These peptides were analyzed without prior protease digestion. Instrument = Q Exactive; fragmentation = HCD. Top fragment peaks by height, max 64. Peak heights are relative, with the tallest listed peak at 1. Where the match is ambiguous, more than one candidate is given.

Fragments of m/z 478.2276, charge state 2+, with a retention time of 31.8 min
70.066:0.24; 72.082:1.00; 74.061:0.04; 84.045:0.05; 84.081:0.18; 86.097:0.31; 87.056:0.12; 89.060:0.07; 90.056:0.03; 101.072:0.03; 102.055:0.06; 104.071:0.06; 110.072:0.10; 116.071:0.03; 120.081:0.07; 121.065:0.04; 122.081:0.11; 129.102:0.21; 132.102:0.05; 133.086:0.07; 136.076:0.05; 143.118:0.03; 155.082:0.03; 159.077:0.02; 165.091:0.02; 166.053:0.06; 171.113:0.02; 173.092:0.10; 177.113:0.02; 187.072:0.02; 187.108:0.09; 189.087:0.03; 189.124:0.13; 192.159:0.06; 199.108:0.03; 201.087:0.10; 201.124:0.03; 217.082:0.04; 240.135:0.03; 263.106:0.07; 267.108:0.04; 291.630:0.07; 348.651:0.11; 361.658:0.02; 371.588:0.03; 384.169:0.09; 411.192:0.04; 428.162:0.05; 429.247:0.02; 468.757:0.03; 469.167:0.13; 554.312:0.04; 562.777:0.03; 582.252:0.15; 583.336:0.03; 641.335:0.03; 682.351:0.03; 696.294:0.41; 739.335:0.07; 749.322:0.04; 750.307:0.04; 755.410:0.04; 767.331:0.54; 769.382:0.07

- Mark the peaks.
  y1+ 90.056, y2+ 189.124, b2+ 267.108, b4+ 469.167, b5+ 582.252, b5++ 291.630, b6+ 696.294, b6++ 348.651, b7+ 767.331, b7++ 384.169, y2-H2O+ 171.113, b7-H2O+ 749.322, b7-NH3+ 750.307, a7+ 739.335, internal ES-CO 189.087, internal ES 217.082, imm. V 72.082, imm. E-H2O 84.045, imm. L/I 86.097, imm. N 87.056, imm. E 102.055, imm. H 110.072

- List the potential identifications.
  1) HESDINAVA (firm)

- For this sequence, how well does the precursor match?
  By calculation the m/z is 478.2276, which means an error of 0.0 ppm.

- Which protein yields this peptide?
  Guanine nucleotide-binding protein G(I)/G(S)/G(T) subunit beta-2 (GNB2, P62879), residues 225 to 233.